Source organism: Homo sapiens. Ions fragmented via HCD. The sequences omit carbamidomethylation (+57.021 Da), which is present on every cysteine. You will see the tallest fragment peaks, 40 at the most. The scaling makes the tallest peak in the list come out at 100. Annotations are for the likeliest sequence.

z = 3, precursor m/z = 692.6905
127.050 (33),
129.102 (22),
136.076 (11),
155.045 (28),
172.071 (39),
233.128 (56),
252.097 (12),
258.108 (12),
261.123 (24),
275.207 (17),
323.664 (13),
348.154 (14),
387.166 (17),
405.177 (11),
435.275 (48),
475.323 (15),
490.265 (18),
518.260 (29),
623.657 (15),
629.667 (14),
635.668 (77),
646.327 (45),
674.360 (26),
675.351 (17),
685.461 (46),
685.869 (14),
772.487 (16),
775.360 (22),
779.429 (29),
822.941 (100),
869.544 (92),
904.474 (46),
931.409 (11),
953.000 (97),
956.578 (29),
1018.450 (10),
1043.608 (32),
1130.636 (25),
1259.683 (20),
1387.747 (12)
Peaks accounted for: 129.102 = y1-H2O; 136.076 = Y immonium; 155.045 = b2-NH3; 172.071 = b2; 233.128 = int(PY-CO); 252.097 = b3-NH3; 258.108 = int(QE); 261.123 = int(PY); 275.207 = y2; 348.154 = int(PYS); 405.177 = int(PYSG); 435.275 = y8²⁺; 475.323 = y4; 518.260 = int(PYSGI); 635.668 = y18³⁺; 685.461 = y6; 772.487 = y7; 779.429 = y15²⁺; 822.941 = y16²⁺; 869.544 = y8; 904.474 = y17²⁺; 953.000 = y18²⁺; 956.578 = y9; 1043.608 = y10; 1130.636 = y11; 1259.683 = y12; 1387.747 = y13
First choice: GNPYSGIQESSSPSPLSIKK [very strong]
Modified residues: none; Molecular formula: C90H146N24O32; Monoisotopic mass: 2075.0535 Da; Precursor error: -1.8 ppm; Explained intensity: 79%; Bonds covered: 14 of 19; Species: Homo sapiens; Observed mass: 2075.050 Da